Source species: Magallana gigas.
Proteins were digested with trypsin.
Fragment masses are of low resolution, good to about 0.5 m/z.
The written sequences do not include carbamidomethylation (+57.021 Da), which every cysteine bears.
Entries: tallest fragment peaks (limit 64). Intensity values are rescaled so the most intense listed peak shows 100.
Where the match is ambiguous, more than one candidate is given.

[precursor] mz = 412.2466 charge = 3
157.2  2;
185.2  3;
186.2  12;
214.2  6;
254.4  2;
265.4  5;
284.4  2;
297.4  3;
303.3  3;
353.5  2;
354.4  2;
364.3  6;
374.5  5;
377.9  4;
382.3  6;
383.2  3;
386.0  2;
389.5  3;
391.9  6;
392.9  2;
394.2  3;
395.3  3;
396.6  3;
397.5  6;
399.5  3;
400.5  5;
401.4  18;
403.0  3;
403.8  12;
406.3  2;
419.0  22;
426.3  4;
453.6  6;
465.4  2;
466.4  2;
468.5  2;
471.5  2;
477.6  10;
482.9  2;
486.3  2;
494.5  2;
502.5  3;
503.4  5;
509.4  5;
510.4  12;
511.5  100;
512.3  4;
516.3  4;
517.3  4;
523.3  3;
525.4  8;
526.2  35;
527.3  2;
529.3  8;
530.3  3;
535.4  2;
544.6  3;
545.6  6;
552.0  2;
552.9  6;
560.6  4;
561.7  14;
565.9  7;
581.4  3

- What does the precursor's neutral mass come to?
  1233.718 Da, i.e. (m/z − 1.00728) × 3.

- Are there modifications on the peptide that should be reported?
  None.

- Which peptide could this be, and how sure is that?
  NVGKPPLPEKR
Certainty: high

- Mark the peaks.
  a2+ at 186.2; b2+ at 214.2; y2+ at 303.3; y7++ at 419.0; y9++ at 511.5; y4+ at 529.3; y4+ iso1 at 530.3

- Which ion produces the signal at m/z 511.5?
  The annotation at m/z 511.5 is y9++, which stands for the last 9 residues (GKPPLPEKR), charge 2+.

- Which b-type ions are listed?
  b2.

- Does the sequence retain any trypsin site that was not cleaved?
  n = 1; after K10.

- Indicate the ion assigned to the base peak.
  Peak m/z 511.5 -> y9++: the last 9 residues (GKPPLPEKR), charge 2+.